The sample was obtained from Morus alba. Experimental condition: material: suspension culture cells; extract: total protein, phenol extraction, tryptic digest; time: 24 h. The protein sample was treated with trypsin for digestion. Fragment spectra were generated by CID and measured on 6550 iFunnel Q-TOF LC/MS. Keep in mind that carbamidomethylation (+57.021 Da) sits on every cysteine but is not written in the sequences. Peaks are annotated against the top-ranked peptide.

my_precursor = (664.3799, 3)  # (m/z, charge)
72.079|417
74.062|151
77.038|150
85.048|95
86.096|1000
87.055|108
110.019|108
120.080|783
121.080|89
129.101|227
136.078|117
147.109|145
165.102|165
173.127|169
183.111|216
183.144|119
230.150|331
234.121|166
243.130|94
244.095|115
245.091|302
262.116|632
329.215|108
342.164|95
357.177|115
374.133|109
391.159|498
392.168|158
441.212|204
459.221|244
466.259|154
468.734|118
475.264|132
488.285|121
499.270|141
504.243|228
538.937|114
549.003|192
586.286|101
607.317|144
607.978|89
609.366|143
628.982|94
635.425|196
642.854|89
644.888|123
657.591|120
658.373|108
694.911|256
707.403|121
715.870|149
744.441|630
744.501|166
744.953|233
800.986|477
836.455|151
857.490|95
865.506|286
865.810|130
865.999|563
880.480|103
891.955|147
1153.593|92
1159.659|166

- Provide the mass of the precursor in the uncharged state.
  Applying (m/z − 1.00728) × 3 yields 1990.118 Da.

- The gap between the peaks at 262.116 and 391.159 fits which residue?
  The gap amounts to 129.043; the matching residue is glutamate (E) at residue mass 129.043.

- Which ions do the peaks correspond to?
  y(4) 466.259, y(7) 707.403, y(8) 836.455, y(9)++ 475.264, y(11) 1159.659, y(13)++ 694.911, y(14)++ 744.441, y(15)++ 800.986, y(16)++ 865.506, b(2) 262.116, b(3) 391.159, b(4) 504.243, b(11)++ 642.854, y(1)-H2O 129.101, b(2)-NH3 245.091, b(3)-NH3 374.133, b(5)-NH3 586.286, a(2) 234.121, parent-H2O+++ 658.373, internal TK 230.150, internal VTK 329.215, internal NEI 357.177, imm. V 72.079, imm. L/I 86.096, imm. N 87.055, imm. F 120.080

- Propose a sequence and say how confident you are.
  * FNEIVTKPLLEGALATFK: very high

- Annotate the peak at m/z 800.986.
  The m/z 800.986 peak is y(15)++, meaning the last 15 residues (IVTKPLLEGALATFK), charge 2+.

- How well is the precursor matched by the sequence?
  Theory gives m/z 664.3786; the error is then +2.0 ppm.

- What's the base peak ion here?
  m/z 86.096 represents imm. L/I, namely the immonium ion of leucine or isoleucine.